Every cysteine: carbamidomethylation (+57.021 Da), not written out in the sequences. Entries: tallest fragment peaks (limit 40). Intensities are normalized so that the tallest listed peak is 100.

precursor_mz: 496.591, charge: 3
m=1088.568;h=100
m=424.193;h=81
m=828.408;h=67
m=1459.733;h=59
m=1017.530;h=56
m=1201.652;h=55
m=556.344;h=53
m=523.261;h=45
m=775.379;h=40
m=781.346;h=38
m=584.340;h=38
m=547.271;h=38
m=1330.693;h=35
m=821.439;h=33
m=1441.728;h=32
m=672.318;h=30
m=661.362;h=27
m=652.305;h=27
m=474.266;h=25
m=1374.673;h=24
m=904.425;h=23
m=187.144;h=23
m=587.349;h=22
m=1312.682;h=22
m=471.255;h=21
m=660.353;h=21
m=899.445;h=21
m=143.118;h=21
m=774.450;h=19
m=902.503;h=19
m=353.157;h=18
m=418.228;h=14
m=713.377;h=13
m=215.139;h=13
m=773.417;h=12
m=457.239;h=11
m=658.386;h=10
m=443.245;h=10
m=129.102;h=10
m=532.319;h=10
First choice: LGKDAVEDLES[+27.9949]VGK
ID confidence: 40%
Not ruled out: something unlisted, 60%
Interpreted peaks:
828.408: b8
556.344: a6
775.379: y7
584.340: b6
547.271: y5
1374.673: y13
904.425: y8
660.353: y6
143.118: a2
418.228: y4
713.377: b7
129.102: y1-H2O

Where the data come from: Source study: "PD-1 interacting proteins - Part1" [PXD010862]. Biological source: Mus musculus. Sample details: material: CD4+ effector T cells; extract: Strep-Tactin affinity purification of PD-1 complexes. The proteins had been digested by trypsin. The data come from Orbitrap Fusion Lumos. Peaks come from MaxQuant's processed lists, in which most multiply charged fragments are given as 1+.